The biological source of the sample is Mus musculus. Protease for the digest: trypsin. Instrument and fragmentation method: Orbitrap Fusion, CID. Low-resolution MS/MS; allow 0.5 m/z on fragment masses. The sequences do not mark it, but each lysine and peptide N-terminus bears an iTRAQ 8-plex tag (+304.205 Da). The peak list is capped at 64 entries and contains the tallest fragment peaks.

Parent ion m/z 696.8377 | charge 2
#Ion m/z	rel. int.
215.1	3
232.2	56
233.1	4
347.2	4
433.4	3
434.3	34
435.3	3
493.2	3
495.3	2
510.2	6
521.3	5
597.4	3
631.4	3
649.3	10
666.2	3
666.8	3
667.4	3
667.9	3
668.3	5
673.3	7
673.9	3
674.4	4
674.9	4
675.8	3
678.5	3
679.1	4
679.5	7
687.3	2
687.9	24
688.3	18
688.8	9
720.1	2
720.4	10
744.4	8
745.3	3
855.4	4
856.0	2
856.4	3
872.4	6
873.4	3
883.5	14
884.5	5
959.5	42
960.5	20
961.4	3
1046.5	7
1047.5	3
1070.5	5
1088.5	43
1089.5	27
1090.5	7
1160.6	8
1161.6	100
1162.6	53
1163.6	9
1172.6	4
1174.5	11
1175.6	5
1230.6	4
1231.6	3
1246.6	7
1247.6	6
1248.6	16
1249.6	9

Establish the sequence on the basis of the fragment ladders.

A neutral mass of 1391.661 Da follows from the precursor at m/z 696.8377 with charge 2+.

y series, C-terminal residue first, counted from water plus a proton (19.018):
y2 232.2: +213.2 = a gap (could be G + R, or N + V, in either order)
y3 347.2: +115.0 = D
y4 510.2: +163.0 = Y
y5 673.3: +163.1 = Y
y6 744.4: +71.1 = A
y7 872.4: +128.0 = Q
y8 959.5: +87.1 = S
The whole peptide (MH+) lies 433.2 above the last y ion, matching E with the terminal +304.21

b series from the N-terminal end, starting value H+ (1.007):
b1 434.3: +433.3 = E with the terminal +304.21
b2 521.3: +87.0 = S
b3 649.3: +128.0 = Q
b4 720.4: +71.1 = A
b5 883.5: +163.1 = Y
b6 1046.5: +163.0 = Y
b7 1161.6: +115.1 = D
Difference between MH+ less water and the last b ion: 213.1 = a gap (could be G + R, or N + V, in either order)

From these steps alone: ESQAYYD[213.2 Da].

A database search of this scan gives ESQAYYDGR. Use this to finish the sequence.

- GR: calculated 213.123, observed 213.2
The whole peptide comes to 1391.662 Da, against 1391.661 measured.

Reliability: 0.99
Assignments: 1161.6 b7, 232.2 y2, 1162.6 b7 isotope, 959.5 y8, 434.3 b1, 687.9 precursor-H2O 2+, 960.5 y8 isotope, 883.5 b5, 649.3 b3, 720.4 b4, 744.4 y6, 1046.5 b6, 673.3 y5, 510.2 y4, 872.4 y7, 884.5 b5 isotope, 521.3 b2, 347.2 y3, 631.4 b3-H2O, 1047.5 b6 isotope, 873.4 y7 isotope, 435.3 b1 isotope, 745.3 y6 isotope, 215.1 y2-NH3